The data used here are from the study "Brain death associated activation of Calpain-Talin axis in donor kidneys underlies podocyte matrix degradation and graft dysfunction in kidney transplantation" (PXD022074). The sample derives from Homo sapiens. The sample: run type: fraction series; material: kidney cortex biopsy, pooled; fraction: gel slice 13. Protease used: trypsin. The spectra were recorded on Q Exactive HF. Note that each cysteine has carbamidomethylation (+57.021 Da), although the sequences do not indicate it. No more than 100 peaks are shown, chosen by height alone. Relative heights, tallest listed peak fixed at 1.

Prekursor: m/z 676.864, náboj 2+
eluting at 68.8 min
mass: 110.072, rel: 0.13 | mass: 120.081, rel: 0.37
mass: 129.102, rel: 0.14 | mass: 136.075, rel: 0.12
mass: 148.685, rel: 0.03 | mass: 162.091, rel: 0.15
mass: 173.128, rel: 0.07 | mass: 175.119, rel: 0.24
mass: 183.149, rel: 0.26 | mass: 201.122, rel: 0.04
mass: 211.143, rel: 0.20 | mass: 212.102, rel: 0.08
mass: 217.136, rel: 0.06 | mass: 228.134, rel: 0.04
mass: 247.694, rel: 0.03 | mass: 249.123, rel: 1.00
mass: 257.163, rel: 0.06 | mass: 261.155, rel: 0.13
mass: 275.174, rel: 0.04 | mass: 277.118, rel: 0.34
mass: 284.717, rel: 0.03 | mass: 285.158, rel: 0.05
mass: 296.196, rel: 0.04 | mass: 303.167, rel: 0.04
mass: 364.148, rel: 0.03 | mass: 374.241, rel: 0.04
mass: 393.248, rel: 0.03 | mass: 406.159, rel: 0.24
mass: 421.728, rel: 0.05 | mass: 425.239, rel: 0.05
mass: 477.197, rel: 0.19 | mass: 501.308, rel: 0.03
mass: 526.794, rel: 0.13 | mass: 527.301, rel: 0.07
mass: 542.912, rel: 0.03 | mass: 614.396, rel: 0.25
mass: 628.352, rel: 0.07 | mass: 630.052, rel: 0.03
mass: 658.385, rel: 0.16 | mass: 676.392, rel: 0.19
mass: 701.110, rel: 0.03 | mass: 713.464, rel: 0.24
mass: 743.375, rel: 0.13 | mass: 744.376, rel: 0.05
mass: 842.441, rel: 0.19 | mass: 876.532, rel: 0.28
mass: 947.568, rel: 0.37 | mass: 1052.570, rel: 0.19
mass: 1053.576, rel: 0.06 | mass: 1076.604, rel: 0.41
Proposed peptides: {"[Delta:H(2)C(2)]-SYEAYVLNIVR": "75%"}
Measured neutral mass: 1351.713 Da
Labelled peaks: y(1) at 175.119; y(4) at 501.308; y(5) at 614.396; y(6) at 713.464; y(7) at 876.532; y(8) at 947.568; y(9) at 1076.604; b(2) at 277.118; b(3) at 406.159; b(4) at 477.197; y(2)-NH3 at 257.163; a(2) at 249.123; LN internal at 228.134; YEA internal at 364.148; immonium Y at 136.075